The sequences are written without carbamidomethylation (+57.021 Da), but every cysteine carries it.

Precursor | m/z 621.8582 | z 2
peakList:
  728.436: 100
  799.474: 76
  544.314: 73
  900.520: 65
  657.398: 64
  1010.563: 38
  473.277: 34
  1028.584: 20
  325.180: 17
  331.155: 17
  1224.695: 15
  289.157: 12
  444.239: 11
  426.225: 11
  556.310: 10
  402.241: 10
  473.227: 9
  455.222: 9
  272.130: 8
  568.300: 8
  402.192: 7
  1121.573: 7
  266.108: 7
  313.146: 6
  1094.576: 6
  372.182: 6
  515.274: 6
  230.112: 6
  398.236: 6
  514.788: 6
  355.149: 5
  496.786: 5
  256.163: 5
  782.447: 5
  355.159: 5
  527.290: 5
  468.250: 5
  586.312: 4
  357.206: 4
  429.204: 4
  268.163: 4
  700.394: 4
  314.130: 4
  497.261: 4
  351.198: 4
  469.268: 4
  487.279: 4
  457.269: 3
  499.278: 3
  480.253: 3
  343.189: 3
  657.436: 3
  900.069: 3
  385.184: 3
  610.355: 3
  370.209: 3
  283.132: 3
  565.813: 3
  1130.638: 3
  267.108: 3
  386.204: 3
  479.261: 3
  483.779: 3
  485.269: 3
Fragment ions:
m/z 289.157: y2 +NR
m/z 402.241: y3 +I
m/z 473.277: y4 +A
m/z 544.314: y5 +A
m/z 657.398: y6 +L
m/z 728.436: y7 +A
m/z 799.474: y8 +A
m/z 900.520: y9 +T
m/z 1028.584: y10 +Q
m/z 514.788: y10²⁺
m/z 343.189: b3 +ITQ
m/z 444.239: b4 +T
m/z 515.274: b5 +A
m/z 586.312: b6 +A
m/z 272.130: y2-NH3
m/z 527.290: y5-NH3
m/z 782.447: y8-NH3
m/z 1010.563: y10-H2O
m/z 556.310: y11-H2O²⁺
m/z 325.180: b3-H2O
m/z 426.225: b4-H2O
m/z 497.261: b5-H2O
m/z 568.300: b6-H2O
m/z 487.279: a5
m/z 230.112: internal TQ
m/z 256.163: internal AAL
m/z 313.146: internal TQT-H2O
m/z 331.155: internal TQT
m/z 357.206: internal TAAL
m/z 372.182: internal QTAA
m/z 402.192: internal TQTA
Possible identities: {"ITQTAALAAINR": 0.99}
PTMs: none
Formula: C53H95N17O17
Monoisotopic mass: 1241.7092 Da
Precursor mass error: -5.9 ppm
Cleavages seen: 9 of 11
Precursor neutral mass: 1241.702 Da
Residues the ladder does not order: I1-T2, N11-R12

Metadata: For digestion, trypsin was used.